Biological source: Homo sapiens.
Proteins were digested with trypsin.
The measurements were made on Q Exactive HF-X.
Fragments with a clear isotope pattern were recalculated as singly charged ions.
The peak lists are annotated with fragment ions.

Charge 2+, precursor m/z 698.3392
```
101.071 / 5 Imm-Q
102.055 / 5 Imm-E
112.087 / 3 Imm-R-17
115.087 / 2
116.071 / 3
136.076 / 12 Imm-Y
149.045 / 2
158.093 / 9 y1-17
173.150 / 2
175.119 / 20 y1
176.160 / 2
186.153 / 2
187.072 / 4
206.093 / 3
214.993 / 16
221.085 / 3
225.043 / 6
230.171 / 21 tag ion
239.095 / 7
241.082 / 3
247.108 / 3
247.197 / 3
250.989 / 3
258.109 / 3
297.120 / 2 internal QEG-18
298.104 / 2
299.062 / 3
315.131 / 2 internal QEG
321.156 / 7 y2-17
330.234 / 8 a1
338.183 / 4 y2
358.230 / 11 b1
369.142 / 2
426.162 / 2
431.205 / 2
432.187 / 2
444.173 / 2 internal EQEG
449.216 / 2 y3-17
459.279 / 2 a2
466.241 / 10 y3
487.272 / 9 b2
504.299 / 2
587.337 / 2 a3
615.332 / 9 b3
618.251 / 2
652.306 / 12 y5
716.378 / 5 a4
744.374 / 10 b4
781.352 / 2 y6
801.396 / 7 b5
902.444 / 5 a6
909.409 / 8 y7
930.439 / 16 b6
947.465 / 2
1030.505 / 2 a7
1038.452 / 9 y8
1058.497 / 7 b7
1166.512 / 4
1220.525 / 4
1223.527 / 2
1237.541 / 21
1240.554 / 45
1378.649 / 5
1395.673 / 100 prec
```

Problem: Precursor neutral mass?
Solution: 1394.664 Da, i.e. (m/z − 1.00728) × 2.

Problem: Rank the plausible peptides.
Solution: (tmt)-QEQEGEQYR
Confidence: 0.99
Other candidates: none close

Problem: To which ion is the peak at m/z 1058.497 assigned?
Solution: Assignment for m/z 1058.497: b7, i.e. the first 7 residues (QEQEGEQ), charge 1+.

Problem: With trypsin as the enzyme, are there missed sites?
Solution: Zero missed sites.

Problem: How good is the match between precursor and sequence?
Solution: Theoretical m/z 698.3387; mass error +0.7 ppm.